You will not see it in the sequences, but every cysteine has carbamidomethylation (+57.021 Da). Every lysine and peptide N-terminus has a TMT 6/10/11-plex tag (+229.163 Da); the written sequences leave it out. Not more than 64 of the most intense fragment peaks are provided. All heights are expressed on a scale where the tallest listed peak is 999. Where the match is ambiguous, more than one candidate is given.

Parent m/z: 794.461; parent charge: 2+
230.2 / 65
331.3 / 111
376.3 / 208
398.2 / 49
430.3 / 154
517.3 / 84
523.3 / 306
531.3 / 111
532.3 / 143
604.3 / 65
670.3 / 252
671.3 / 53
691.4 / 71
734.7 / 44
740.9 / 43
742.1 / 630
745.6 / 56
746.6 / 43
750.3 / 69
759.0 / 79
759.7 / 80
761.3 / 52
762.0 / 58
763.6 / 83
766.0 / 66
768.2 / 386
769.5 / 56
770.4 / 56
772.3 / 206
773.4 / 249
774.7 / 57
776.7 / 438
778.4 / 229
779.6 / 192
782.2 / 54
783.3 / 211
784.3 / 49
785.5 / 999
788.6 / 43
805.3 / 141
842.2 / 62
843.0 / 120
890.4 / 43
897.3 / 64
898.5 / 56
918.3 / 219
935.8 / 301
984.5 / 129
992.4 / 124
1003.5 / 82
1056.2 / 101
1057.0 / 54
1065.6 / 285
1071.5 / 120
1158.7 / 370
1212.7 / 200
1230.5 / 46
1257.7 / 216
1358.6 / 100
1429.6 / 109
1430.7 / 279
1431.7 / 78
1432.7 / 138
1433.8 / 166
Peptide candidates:
* TVSSSNLFFK [very strong, 99%]
Modifications: only the fixed ones
Theoretical neutral mass: 1586.9074 Da
Explained intensity: 44%
Cleavages seen: 9 of 9
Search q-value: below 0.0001
Precursor neutral mass: 1586.907 Da
Order not fixed by the main ion series: none
Identified fragments:
- 785.5: p-18^2+
- 1158.7: y8
- 523.3: y2
- 1065.6: b8
- 670.3: y3
- 918.3: b7
- 1257.7: y9
- 783.3: y4
- 376.3: y1
- 1212.7: b9
- 430.3: b2
- 805.3: b6
- 984.5: y6
- 1071.5: y7
- 331.3: b1
- 517.3: b3
- 691.4: b5
- 604.3: b4
- 897.3: y5
- 671.3: y3 13C
- 784.3: y4 13C
- 890.4: a7

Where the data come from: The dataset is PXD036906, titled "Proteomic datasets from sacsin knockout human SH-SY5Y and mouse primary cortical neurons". The biological source of the sample is Mus musculus. The digesting enzyme was trypsin. The experiment used CID for fragmentation. MS2 resolution: low (0.5 m/z tolerance).